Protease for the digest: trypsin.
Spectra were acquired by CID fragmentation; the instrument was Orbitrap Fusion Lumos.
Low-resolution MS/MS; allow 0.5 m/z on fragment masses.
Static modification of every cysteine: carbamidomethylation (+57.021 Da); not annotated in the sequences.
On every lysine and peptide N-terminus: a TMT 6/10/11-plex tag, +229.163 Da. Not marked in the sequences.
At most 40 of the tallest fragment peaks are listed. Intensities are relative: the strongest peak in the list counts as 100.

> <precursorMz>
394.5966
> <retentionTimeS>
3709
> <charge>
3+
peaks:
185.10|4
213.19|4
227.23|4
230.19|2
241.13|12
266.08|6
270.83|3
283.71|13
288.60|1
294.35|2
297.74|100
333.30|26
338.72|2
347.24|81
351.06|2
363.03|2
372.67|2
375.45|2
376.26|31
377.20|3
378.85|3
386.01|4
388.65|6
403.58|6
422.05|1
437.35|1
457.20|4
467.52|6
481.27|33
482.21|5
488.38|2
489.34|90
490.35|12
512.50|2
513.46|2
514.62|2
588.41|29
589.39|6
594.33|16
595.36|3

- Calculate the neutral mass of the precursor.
  Evaluating 3 × (m/z − 1.00728) gives 1180.768 Da.

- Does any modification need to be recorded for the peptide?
  No.

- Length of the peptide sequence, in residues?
  The peptide has 7 residues.

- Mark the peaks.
  y1 376.26
y2 489.34
y3 588.41
b3 481.27
b3++ 241.13
b4 594.33
b4++ 297.74
b5++ 347.24
y1 iso1 377.20
b3 iso1 482.21
y2 iso1 490.35
y3 iso1 589.39
b4 iso1 595.36

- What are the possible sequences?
  GGHLVLK - 85%; alternatively GIGHVIK - 5%
More than one peptide fits the precursor and some of the fragments.

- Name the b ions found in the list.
  b3, b4 and b5.

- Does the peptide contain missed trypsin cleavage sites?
  No, none.